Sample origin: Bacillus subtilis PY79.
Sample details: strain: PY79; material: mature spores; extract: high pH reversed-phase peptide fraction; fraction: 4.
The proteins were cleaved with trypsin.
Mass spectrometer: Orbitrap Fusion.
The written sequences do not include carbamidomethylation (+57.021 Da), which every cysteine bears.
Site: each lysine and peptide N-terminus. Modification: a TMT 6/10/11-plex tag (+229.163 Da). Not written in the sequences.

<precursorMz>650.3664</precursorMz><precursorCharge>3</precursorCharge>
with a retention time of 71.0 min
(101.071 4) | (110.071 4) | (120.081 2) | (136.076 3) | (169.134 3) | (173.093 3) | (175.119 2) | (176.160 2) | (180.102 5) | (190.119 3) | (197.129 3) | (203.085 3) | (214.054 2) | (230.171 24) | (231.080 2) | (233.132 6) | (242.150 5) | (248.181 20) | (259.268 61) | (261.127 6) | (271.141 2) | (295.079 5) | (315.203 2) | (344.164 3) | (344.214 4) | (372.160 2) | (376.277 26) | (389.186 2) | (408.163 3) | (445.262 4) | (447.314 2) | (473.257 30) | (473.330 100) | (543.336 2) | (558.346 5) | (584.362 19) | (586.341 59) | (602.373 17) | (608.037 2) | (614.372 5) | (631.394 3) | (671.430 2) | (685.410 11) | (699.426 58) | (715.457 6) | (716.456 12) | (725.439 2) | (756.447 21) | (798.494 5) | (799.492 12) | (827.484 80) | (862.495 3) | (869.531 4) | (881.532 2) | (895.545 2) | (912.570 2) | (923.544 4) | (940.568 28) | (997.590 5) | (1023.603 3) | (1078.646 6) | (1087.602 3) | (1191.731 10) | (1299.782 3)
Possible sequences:
- NEILQLM(+15.99)M(+15.99)IEPK (0.99)
PTMs: oxidation on M7 and oxidation on M8
Formula: C80[13C]8H151N17[15N]2O25S2
Calculated mass: 1948.0779 Da
Precursor error: -0.3 ppm
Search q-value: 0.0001
Protein's organism: Bacillus subtilis
Neutral mass: 1948.077 Da
Residues whose order the peaks leave open: none
Annotation: 101.071: immonium Q, 230.171: tag ion, 233.132: int. LM(+15.99)-CO, 242.150: int. LQ, 261.127: int. LM(+15.99), 295.079: int. M(+15.99)M(+15.99), 344.214: b(1), 376.277: y(1), 389.186: int. QLM(+15.99), 408.163: int. LM(+15.99)M(+15.99), 445.262: a(2), 473.257: b(2), 473.330: y(2), 558.346: a(3), 584.362: y(3)-H2O, 586.341: b(3), 602.373: y(3), 671.430: a(4), 699.426: b(4), 715.457: y(4), 798.494: y(5)-CH4SO, 799.492: a(5), 827.484: b(5), 862.495: y(5), 912.570: a(6), 923.544: b(6)-NH3, 940.568: b(6), 1023.603: b(7)-CH4SO, 1087.602: b(7)